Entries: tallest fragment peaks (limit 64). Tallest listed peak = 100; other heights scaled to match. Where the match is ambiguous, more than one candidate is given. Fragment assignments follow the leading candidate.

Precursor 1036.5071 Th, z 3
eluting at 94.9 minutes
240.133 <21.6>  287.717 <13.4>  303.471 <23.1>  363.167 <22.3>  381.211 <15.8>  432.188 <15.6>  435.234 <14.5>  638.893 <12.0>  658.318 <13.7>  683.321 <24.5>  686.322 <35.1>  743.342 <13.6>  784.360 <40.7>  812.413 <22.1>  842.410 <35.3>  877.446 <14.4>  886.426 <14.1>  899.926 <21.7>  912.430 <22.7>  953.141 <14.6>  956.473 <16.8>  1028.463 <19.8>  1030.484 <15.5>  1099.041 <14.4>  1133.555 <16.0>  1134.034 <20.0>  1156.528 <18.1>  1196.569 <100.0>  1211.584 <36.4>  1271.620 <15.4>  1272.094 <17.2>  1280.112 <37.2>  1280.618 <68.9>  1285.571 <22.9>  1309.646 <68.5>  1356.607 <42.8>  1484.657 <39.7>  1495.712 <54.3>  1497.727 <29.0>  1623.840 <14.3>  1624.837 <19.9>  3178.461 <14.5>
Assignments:
381.211	y3 +YAK
683.321	y6 +NGM
784.360	y7 +T
912.430	y8 +Q
1196.569	y11 +GNL
1309.646	y12 +L
1495.712	y13 +W
1623.840	y14 +K
812.413	y14++
1133.555	y20++
1211.584	y22++ +GV
1280.112	y23++ +H
363.167	b3 +AYQ
686.322	b6 +SVH
743.342	b7 +G
842.410	b8 +V
1028.463	b10 +GE
1156.528	b11 +Q
1285.571	b12 +E
1356.607	b13 +A
1484.657	b14 +Q
899.926	b16++ +KW
956.473	b17++ +L
1271.620	y23-NH3++
432.188	b4-H2O
1030.484	prec-H2O+++
1280.618	y23++ iso1
1624.837	y14 iso1
Hits: {"AYQSVHGVGEQEAQKWLGNLQTNGMYAK": "99%"}
Modified residues: none
Theoretical neutral mass: 3106.4931 Da
Precursor mass error: +2.1 ppm
Bonds covered: 17 of 27
Organism: Bacillus atrophaeus
Precursor neutral mass: 3106.499 Da
Residues whose order the peaks leave open: A1-Q3, S4-V5, G9-E10, G18-L20, N23-M25, Y26-K28

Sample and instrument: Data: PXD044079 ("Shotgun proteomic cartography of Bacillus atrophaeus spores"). Organism: Bacillus atrophaeus ATCC 9372. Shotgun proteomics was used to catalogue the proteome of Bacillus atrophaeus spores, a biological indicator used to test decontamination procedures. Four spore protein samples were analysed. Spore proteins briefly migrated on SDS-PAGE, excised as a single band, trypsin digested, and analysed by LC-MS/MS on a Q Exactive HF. The protease here was trypsin. Data were collected on Q Exactive HF.